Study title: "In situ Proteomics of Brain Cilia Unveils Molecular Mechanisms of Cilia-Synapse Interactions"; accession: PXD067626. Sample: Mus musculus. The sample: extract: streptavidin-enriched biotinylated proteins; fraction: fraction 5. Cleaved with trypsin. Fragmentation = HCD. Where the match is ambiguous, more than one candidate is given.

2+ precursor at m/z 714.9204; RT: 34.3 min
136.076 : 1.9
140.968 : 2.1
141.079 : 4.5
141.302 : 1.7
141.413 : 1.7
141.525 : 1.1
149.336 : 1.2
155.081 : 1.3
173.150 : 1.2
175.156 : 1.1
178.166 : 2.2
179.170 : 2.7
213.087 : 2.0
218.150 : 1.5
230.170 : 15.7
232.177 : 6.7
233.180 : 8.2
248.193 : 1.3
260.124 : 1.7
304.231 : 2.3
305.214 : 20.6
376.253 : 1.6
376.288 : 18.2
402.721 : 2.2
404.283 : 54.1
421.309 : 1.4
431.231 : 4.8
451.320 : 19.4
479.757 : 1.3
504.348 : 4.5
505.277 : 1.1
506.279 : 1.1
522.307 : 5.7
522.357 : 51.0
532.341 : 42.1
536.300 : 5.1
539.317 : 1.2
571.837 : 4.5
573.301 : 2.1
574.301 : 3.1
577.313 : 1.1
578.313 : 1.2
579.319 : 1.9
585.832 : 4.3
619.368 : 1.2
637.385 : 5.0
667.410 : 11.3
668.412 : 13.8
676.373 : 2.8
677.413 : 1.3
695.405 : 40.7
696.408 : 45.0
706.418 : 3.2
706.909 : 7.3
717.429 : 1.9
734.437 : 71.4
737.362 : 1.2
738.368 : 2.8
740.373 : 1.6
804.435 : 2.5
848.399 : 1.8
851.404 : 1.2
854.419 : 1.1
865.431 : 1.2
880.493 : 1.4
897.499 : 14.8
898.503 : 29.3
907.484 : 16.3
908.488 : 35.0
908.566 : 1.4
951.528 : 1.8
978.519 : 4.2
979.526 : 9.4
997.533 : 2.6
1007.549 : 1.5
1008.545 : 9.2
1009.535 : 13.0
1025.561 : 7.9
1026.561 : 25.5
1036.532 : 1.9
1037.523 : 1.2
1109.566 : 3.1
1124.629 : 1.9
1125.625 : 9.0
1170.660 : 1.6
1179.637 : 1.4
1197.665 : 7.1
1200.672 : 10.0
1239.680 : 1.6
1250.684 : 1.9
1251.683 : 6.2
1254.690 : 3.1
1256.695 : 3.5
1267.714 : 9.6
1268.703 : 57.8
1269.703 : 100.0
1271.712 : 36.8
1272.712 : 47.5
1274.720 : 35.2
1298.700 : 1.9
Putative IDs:
#1 [TMTpro]-VQYPDAK[TMTpro] - 99%
Molecular formula: C53[13C]14H107N11[15N]4O18
Theoretical neutral mass: 1427.8270 Da
Precursor mass error: -0.5 ppm
Backbone bonds with an ion: 6 of 6
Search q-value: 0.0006
Organism: Mus musculus
Measured neutral mass: 1427.826 Da
Matched peaks: y1 at 451.32, y2 at 522.36, y3 at 637.39, y4 at 734.44, y5 at 897.50, y6 at 1025.56, b1 at 404.28, b2 at 532.34, b3 at 695.41, b5 at 907.48, b6 at 978.52, y3-H2O at 619.37, y6-H2O at 1007.55, a1 at 376.29, a2 at 504.35, a3 at 667.41, Y immonium at 136.08, intact tag at 305.21